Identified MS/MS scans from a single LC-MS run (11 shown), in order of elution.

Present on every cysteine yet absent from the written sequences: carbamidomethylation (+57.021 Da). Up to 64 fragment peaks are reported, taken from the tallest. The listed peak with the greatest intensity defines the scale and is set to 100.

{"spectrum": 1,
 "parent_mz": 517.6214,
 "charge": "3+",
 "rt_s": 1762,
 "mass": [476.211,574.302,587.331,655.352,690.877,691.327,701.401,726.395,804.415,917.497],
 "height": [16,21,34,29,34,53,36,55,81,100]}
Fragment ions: y6 691.327, y7 +L 804.415, y8 +I 917.497, y11++ +TYK 655.352, y12++ +A 690.877, y13++ +A 726.395
Peptide call: VAATYKILSNDEVK
How sure: very likely, 90%
Elemental formula: C69H115N17O23; Calculated mass: 1549.8352 Da

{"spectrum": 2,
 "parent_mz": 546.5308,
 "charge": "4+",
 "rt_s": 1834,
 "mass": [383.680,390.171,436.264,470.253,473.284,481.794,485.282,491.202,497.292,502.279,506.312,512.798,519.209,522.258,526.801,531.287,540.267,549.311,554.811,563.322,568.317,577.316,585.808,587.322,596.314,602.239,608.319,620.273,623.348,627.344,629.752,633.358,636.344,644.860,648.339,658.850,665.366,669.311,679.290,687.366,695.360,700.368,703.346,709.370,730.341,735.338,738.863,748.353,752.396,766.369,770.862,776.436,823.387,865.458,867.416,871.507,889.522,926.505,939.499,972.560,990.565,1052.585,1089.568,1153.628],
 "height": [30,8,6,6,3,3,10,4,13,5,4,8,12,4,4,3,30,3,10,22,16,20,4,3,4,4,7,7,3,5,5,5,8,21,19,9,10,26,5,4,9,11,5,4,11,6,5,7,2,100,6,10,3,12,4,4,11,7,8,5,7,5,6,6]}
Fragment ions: y4 540.267, y5 +E 669.311, y6 +P 766.369, y6++ 383.680, y7 +T 867.416, b6 648.339, b7 +K 776.436, b8 +L 889.522, b9 +T 990.565, b10 +Y 1153.628, b10++ 577.316, b11++ +Y 658.850, b12++ +T 709.370, y4-H2O 522.258, y6-H2O 748.353, b8-H2O 871.507, b8-H2O++ 436.264, b9-H2O 972.560, b10-H2O++ 568.317, b12-H2O++ 700.368, int(PEYE) 519.209
Peptide call: AGVKEYKLTYYTPEYETK
How sure: near certain, 99%
Elemental formula: C102H151N21O32; Calculated mass: 2182.0834 Da

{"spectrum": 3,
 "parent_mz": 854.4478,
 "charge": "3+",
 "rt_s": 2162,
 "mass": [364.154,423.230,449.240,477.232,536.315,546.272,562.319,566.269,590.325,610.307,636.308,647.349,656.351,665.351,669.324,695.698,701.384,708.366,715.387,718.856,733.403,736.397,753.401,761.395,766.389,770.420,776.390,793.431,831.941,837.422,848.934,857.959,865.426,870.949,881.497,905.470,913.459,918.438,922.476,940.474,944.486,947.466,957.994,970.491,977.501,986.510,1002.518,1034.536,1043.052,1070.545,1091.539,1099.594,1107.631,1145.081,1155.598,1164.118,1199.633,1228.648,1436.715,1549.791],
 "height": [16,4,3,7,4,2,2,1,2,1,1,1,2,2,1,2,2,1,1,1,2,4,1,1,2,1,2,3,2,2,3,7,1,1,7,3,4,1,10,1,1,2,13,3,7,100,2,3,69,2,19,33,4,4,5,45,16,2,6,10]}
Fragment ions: y3 +FEK 423.230, y4 +L 536.315, y5 +E 665.351, y6 +A 736.397, y7 +E 865.426, y9 +PE 1091.539, y9++ 546.272, y10++ +K 610.307, y12++ +PL 715.387, y13++ +R 793.431, y14++ +E 857.959, y15++ +E 922.476, y16++ +A 957.994, y17++ +G 986.510, y18++ +L 1043.052, y19++ +L 1099.594, y19+++ 733.403, y20++ +E 1164.118, y21++ +A 1199.633, b3 +YAE 364.154, b4 +L 477.232, b5 +L 590.325, b6 +G 647.349, b15++ 848.934, b16++ +E 913.459, y17-H2O++ 977.501, y18-NH3++ 1034.536, y20-NH3++ 1155.598, b17-NH3++ 940.474, a4 449.240
Peptide call: YAELLGAEERPLKPEEAELFEK
How sure: near certain, 99%
Elemental formula: C116H181N27O38; Calculated mass: 2560.3061 Da; Species: Arabidopsis thaliana

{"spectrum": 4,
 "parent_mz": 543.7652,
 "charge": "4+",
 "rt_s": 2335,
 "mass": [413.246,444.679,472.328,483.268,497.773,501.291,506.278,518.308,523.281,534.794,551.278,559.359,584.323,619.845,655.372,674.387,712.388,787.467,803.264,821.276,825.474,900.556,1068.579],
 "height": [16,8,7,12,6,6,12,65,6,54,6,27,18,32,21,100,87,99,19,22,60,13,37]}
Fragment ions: y4 518.308, y5 +H 655.372, y6 +G 712.388, y7 +L 825.474, y7++ 413.246, y8++ +W 506.278, y9 +G 1068.579, y9++ 534.794, y10++ +V 584.323, y11++ +A 619.845, b9 821.276, y4-NH3 501.291, y8-NH3++ 497.773, b9-H2O 803.264
Peptide call: AGSM[Oxidation]DNGDGIAVGWLGHPVFR
How sure: very likely, 90%
Elemental formula: C95H142N28O29S; Calculated mass: 2171.0218 Da; Species: Arabidopsis thaliana

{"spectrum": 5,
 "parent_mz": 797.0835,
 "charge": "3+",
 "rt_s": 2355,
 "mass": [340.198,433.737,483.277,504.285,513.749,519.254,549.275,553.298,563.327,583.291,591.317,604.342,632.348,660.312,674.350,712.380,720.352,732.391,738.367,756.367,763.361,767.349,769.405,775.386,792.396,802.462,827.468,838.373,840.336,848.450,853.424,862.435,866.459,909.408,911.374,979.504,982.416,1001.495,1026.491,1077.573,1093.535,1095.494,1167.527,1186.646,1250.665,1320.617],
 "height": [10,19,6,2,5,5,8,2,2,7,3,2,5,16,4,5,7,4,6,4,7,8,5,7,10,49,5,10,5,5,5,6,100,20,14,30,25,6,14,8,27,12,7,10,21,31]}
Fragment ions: y6 712.380, y7 +G 769.405, y8 +P 866.459, y8++ 433.737, y12 1250.665, b5 549.275, b8 +SGV 792.396, b10 +YA 1026.491, y8-CH4SO 802.462, int(PGPM[Oxidation]LA) 583.291
Peptide call: FSTNVSGVYAIGDVIPGPM[Oxidation]LAHK
How sure: very likely, 90%
Elemental formula: C108H169N27O32S; Calculated mass: 2388.2148 Da

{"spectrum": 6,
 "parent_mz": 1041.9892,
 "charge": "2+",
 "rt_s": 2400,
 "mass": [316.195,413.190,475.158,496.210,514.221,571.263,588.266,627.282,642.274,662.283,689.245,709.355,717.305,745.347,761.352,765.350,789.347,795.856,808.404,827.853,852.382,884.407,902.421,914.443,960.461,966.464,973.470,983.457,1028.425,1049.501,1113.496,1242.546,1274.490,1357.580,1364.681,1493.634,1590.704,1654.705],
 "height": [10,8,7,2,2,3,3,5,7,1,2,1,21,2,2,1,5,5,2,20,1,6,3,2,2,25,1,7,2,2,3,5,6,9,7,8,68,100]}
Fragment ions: y5 627.282, y8 +PEI 966.464, y9 +M[Oxidation] 1113.496, y10 +E 1242.546, y11 +D 1357.580, y14 +PAE 1654.705, y14++ 827.853, y15++ +L 884.407, y7-NH3 852.382, y9-CH4SO 1049.501, y14-CH4SO 1590.704, y14-CH4SO++ 795.856, int(PAEDEM[Oxidation]) 689.245
Peptide call: TTILPAEDEM[Oxidation]PEIMDSFK
How sure: very likely, 90%
Elemental formula: C90H143N19O33S2; Calculated mass: 2081.9537 Da; Species: Arabidopsis thaliana

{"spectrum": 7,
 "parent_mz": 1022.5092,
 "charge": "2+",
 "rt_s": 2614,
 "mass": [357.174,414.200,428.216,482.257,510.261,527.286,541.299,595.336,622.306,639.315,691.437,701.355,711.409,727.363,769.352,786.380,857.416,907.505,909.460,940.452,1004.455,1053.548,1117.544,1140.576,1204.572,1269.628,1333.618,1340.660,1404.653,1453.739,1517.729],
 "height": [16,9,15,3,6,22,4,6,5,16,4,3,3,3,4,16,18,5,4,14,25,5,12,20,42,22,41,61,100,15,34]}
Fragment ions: y5 639.315, y6 +F 786.380, y7 +A 857.416, y8 +M[Oxidation] 1004.455, y9 +I 1117.544, y10 +S 1204.572, y11 +E 1333.618, y12 +A 1404.653, y13 +I 1517.729, b5 527.286, b7 +IA 711.409, y6-NH3 769.352, y8-CH4SO 940.452, y9-CH4SO 1053.548, y10-CH4SO 1140.576, y12-CH4SO 1340.660, y13-CH4SO 1453.739, b5-NH3 510.261, b9-H2O 909.460, int(AINE) 428.216
Peptide call: VAINEIAESIM[Oxidation]AFNTNYK
How sure: near certain, 99%
Elemental formula: C90H142N22O30S; Calculated mass: 2042.9983 Da

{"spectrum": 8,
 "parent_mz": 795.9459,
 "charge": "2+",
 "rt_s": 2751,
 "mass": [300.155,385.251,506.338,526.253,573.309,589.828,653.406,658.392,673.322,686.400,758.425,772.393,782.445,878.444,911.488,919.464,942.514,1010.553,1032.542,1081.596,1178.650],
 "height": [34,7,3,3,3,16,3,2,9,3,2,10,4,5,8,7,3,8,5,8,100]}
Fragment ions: y4 506.338, y5 +F 653.406, y6 +E 782.445, y7 +E 911.488, y8 +V 1010.553, y9 +A 1081.596, y10 +P 1178.650, y10++ 589.828, b3 +IGE 300.155, int(PAVEE) 526.253, int(PAVEEF) 673.322
Peptide call: IGEIPAVEEFVFLK
How sure: near certain, 99%
Elemental formula: C77H119N15O21; Calculated mass: 1589.8705 Da

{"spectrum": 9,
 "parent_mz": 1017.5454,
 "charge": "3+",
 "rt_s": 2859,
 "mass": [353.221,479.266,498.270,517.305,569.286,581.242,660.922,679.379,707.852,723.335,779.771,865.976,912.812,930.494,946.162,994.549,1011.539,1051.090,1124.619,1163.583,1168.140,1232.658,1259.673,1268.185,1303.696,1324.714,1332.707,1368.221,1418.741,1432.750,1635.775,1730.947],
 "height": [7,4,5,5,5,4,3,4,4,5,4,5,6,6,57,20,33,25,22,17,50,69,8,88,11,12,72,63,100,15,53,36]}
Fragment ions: y4 517.305, y14 1730.947, y14++ 865.976, y15++ +E 930.494, y16++ +K 994.549, y17++ +L 1051.090, y18++ +F 1124.619, y19++ +S 1168.140, y20++ +E 1232.658, y21++ +A 1268.185, y22++ +E 1332.707, y23++ +A 1368.221, y24++ +T 1418.741, y24+++ 946.162, y21-NH3++ 1259.673, b6-H2O 569.286, prec-H2O+++ 1011.539
Peptide call: TLTAEAESFLKEGIQEQLERFLLQEK
How sure: very likely, 90%
Elemental formula: C136H220N34O45; Calculated mass: 3049.5972 Da; Species: Arabidopsis thaliana

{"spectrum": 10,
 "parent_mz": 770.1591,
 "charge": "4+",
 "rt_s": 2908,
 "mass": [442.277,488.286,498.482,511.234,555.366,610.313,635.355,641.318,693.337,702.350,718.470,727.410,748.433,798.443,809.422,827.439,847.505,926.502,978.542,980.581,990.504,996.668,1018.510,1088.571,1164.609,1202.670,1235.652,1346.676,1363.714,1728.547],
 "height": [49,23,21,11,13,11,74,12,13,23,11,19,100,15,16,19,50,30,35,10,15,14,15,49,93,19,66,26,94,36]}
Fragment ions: y5 488.286, y6 +F 635.355, y7 +L 748.433, y8 +V 847.505, y9 +M 978.542, y11 +GE 1164.609, y12 +A 1235.652, y13 +Q 1363.714, b5 442.277, b8 +DGI 727.410, b9 +A 798.443, b10 +Q 926.502, y13-NH3 1346.676, y19-NH3++ 1018.510
Peptide call: VVSVGDGIAQVYGLNEIQAGEMVLFANGVK
How sure: very likely, 90%
Elemental formula: C137H221N35O43S; Calculated mass: 3076.5903 Da

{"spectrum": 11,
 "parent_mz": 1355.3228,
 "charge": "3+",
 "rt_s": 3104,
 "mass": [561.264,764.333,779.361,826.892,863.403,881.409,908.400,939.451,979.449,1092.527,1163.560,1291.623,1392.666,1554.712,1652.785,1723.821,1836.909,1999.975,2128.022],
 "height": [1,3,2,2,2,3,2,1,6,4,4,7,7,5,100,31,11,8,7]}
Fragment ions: y5 779.361, y6 +E 908.400, y7 +A 979.449, y8 +L 1092.527, y9 +A 1163.560, y11 +GA 1291.623, y12 +T 1392.666, y14 +PY 1652.785, y14++ 826.892, y15 +A 1723.821, y16 +L 1836.909, y17 +Y 1999.975, y18 +Q 2128.022, b8 881.409, b15 1554.712, b7-H2O 764.333, b8-H2O 863.403
Peptide call: GAM[Oxidation]EYTIVVAETADSPATLQYLAPYTGAALAEYFMYR
How sure: very likely, 90%
Elemental formula: C185H275N41O58S2; Calculated mass: 4062.9271 Da; Species: Arabidopsis thaliana

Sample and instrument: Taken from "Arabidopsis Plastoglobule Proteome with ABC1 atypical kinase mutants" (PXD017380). Sample organism: Arabidopsis thaliana. The sample: strain: Col-0; time: 2.5 weeks growth; medium: soil, 16 hour photoperiod. Protein digestion was performed with trypsin. Instrument for these spectra: Q Exactive.